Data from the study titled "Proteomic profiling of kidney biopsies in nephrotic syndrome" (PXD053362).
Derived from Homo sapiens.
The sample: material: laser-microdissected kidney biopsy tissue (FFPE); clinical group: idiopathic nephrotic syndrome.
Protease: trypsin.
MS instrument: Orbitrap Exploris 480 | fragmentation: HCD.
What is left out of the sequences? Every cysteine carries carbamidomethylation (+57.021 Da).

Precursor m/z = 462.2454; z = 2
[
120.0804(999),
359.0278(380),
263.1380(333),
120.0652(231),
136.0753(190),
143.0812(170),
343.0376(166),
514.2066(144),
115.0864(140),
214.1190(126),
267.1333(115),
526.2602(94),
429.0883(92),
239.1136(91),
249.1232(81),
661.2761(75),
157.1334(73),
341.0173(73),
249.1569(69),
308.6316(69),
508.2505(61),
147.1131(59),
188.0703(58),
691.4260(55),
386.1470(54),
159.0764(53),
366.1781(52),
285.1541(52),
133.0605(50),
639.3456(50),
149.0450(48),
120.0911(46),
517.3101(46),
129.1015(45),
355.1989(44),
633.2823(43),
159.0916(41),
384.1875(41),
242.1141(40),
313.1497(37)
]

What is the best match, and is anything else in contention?
1) AAAATGTIFT, 0.99

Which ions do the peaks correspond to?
{"115.09": "a(2)+", "120.07": "y(1)+", "120.08": "imm(F)", "143.08": "b(2)+", "159.08": "int. TG", "214.12": "b(3)+", "249.12": "y(2)-H2O+", "267.13": "y(2)+", "285.15": "b(4)+", "526.26": "b(7)-H2O+"}

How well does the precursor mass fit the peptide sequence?
Using the theoretical m/z of 462.2453, one obtains an error of +0.3 ppm.

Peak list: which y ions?
y1 and y2.

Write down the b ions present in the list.
b2, b3 and b4.